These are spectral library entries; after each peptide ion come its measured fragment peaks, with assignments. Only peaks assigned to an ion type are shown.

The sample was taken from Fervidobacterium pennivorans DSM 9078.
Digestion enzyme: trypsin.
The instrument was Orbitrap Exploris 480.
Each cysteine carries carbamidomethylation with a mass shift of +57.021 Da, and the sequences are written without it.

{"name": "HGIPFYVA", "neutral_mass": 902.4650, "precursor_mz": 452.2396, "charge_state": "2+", "mz": [120.081, 136.075, 189.123, 195.088, 203.115, 280.177, 290.161, 308.171, 405.225, 408.191, 443.231, 524.299, 552.292, 687.361, 697.345, 715.354], "abundance": [21, 100, 18, 21, 2, 3, 12, 41, 5, 4, 5, 7, 41, 16, 2, 22], "label": ["F immonium", "Y immonium", "y2+", "b2+", "b4++", "a3+", "b3-H2O+", "b3+", "b4+", "PFY internal", "precursor-H2O++", "a5+", "b5+", "a6+", "b6-H2O+", "b6+"]}
Chance of being right: 0.90

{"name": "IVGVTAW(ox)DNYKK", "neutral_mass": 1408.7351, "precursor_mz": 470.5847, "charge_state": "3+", "mz": [129.102, 130.086, 136.076, 147.113, 185.165, 213.160, 240.134, 258.145, 270.183, 275.207, 329.182, 426.205, 521.251, 552.313, 667.341, 851.405, 869.412, 940.452, 1041.500], "abundance": [100, 28, 32, 41, 45, 8, 60, 18, 3, 5, 4, 6, 6, 6, 10, 16, 8, 12, 16], "label": ["y1-H2O+", "y1-NH3+", "Y immonium", "y1+", "a2+", "b2+", "GVT-H2O internal", "GVT internal", "b3+", "y2+", "GVTA internal", "y6-H2O++", "y8++", "y4+", "y5+", "y6-H2O+", "y6+", "y7+", "y8+"]}
Chance of being right: 0.90